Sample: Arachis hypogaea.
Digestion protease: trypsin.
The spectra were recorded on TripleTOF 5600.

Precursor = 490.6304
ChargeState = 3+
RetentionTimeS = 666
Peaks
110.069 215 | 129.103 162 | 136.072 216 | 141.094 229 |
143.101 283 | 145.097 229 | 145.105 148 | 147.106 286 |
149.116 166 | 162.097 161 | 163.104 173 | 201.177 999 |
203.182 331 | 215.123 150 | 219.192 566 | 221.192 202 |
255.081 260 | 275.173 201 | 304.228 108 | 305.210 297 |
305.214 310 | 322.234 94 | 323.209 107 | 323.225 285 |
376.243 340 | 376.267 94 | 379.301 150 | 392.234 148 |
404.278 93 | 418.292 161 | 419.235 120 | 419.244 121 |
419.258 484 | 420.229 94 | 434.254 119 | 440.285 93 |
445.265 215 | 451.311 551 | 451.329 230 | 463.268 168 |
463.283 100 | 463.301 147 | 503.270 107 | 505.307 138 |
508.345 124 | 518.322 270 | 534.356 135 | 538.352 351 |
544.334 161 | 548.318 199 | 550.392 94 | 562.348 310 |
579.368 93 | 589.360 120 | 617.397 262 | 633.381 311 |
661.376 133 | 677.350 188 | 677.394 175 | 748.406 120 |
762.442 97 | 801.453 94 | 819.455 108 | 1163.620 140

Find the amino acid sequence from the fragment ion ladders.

The neutral mass calculated from the precursor m/z 490.6304 and charge 3+ is 1468.869 Da.

Here is the b series, read from the N-terminus and starting from a proton (1.007):
b1 376.243: +375.236 = A with the terminal +304.21
b2 463.283: +87.040 = S
b3 562.348: +99.065 = V
b4 633.381: +71.033 = A
b5 762.442: +129.061 = E
b6 819.455: +57.013 = G
The gap from the last b ion to the whole peptide (MH+, less water) is 632.41, which corresponds to a stretch that the mass alone does not identify

Reading, N- to C-terminus: [iTRAQ8plex]-ASVAEG{632.41} (unresolved stretches are given as masses).

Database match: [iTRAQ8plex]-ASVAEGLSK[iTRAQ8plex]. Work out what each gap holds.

Gap 632.41 -> LSK[iTRAQ8plex] (632.416)
Peptide mass: 1468.871 Da (calculated).

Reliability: 99%
Annotated peaks:
  451.311 y1
  538.352 y2
  419.258 y5 2+
  376.243 b1
  463.283 b2
  562.348 b3
  633.381 b4
  762.442 b5
  819.455 b6
  445.265 b2-H2O
  544.334 b3-H2O
  801.453 b6-H2O
  534.356 a3
  305.214 whole tag